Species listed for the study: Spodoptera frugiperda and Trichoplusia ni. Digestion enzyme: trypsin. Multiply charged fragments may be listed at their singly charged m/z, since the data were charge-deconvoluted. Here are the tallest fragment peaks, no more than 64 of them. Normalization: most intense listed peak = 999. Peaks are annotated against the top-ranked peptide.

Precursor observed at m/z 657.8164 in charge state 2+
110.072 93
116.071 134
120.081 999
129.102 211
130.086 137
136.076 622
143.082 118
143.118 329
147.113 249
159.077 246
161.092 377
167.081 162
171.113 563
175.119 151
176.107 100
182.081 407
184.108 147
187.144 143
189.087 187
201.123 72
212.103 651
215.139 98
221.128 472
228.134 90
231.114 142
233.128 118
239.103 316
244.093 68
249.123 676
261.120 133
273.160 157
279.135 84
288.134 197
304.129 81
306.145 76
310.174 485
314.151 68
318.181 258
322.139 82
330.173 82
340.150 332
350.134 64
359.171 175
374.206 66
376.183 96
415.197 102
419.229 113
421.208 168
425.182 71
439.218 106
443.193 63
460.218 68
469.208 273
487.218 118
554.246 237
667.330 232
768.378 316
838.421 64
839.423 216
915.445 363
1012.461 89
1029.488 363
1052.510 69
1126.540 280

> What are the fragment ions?
147.11 -> y1 +K | 310.17 -> y2 +Y | 439.22 -> y3 +E | 554.25 -> y4 +D | 667.33 -> y5 +L | 768.38 -> y6 +T | 915.45 -> y7 +F | 1029.49 -> y8 +N | 1126.54 -> y9 +P | 189.09 -> b2 +TS | 129.10 -> y1-H2O | 130.09 -> y1-NH3 | 421.21 -> y3-H2O | 376.18 -> y6-NH3²⁺ | 1012.46 -> y8-NH3 | 161.09 -> a2 | 359.17 -> int(PNF) | 460.22 -> int(PNFT) | 120.08 -> imm. F | 136.08 -> imm. Y

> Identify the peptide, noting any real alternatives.
1. TSPNFTLDEYK, probability 0.99

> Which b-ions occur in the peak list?
b2.

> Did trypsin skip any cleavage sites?
Count: 0.

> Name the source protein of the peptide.
Leucine-rich PPR motif-containing protein, mitochondrial (LOC118271969, A0A9R0EXM1, Spodoptera frugiperda), residues 754 to 764 (other genes whose proteins hold it: 2).

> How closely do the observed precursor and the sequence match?
A theoretical m/z of 657.8142 puts the error at +3.3 ppm.